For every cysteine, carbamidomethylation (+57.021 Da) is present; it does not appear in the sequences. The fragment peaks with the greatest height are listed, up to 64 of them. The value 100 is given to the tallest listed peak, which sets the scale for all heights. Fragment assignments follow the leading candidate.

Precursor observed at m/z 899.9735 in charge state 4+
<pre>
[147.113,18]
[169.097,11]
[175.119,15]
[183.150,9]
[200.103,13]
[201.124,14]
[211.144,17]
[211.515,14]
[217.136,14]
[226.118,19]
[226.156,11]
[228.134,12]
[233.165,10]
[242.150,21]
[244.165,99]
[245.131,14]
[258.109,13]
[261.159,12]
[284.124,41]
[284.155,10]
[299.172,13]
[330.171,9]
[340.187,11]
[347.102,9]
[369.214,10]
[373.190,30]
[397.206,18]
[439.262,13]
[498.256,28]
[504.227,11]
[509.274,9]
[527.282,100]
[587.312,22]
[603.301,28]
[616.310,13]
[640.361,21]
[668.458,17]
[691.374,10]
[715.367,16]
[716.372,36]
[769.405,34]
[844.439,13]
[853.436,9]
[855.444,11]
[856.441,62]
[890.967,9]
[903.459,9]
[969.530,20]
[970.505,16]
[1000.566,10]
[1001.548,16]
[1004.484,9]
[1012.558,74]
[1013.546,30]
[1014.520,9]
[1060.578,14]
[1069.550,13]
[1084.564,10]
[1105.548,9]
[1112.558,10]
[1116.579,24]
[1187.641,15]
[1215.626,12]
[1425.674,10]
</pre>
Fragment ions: y1+ +K at 147.113; y2+ +P at 244.165; y5+ +PAD at 527.282; y6+ +I at 640.361; y7+ +E at 769.405; y8+ +S at 856.441; y9+ +L at 969.530; y10+ +F at 1116.579; b2+ +ML at 245.131; b3+ +Q at 373.190; b4+ +M at 504.227; b5+ +V at 603.301; b6+ +L at 716.372; b7+ +Q at 844.439; y2-H2O+ at 226.156; y5-H2O+ at 509.274; b10-H2O+ at 1069.550; a2+ at 217.136; PA internal at 169.097; PL-CO internal at 183.150; AQ internal at 200.103; TV internal at 201.124; PL internal at 211.144; QV internal at 228.134; FL-CO internal at 233.165; LQ internal at 242.150; FL internal at 261.159; PAD internal at 284.124; LQG internal at 299.172; PLE internal at 340.187; GPLE internal at 397.206
Shortlist:
  MLQMVLQGSVGTTVNQGPLEVAQVFLSEIPADPK | 0.90
Mods: none
Molecular formula: C159H262N40O50S2
Share of listed intensity explained: 60%
Order taken from the database: M1-L2, G8-V24, P30-D32

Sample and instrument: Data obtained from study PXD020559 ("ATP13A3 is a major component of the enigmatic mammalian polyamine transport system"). The sample comes from Cricetulus griseus. Sample details: strain: CHO cells; material: cells; extract: membrane fraction. Enzymatic digestion was performed using trypsin. Instrument used: Q Exactive HF. Peaks come from MaxQuant's processed lists, in which most multiply charged fragments are given as 1+.